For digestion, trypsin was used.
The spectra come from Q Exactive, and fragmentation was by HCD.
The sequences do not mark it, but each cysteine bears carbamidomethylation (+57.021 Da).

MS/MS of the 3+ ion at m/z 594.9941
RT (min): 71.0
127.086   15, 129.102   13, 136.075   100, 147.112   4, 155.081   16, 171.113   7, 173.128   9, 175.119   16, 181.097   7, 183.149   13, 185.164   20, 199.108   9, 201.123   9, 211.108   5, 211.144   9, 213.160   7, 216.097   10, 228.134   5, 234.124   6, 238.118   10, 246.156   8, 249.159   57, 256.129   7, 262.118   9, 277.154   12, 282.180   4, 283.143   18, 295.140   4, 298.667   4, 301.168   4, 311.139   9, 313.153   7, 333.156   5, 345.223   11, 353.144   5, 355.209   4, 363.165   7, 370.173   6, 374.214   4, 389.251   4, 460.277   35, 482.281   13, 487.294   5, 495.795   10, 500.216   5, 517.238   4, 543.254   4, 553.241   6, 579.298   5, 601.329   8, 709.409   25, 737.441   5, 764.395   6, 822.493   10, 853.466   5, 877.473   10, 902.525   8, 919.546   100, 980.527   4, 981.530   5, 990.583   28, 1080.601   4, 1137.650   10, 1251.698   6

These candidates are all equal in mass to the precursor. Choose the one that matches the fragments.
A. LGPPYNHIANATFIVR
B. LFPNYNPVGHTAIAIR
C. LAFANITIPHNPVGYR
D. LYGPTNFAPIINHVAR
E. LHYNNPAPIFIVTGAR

LYGPTNFAPIINHVAR, option D.

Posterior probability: 99%
What each peak is:
mz,ion
127.086,int(GP-CO)
136.075,immonium Y
155.081,int(GP)
171.113,int(VA)
175.119,y1
181.097,int(PT-H2O)
183.149,int(PI-CO)
199.108,int(PT)
211.144,int(PI)
216.097,int(TN)
228.134,int(IN)
234.124,int(NF-CO)
238.118,int(GPT-H2O)
246.156,y2
249.159,a2
256.129,int(GPT)
262.118,int(NF)
277.154,b2
282.180,int(API)
295.140,int(PTN-H2O)
298.667,y5^2
313.153,int(PTN)
333.156,int(NFA)
345.223,y3
355.209,y6^2
363.165,int(TNF)
370.173,int(GPTN)
460.277,y8^2
482.281,y4
495.795,y9^2
579.298,y5-NH3
709.409,y6
822.493,y7
902.525,y8-NH3
919.546,y8
990.583,y9
1137.650,y10
1251.698,y11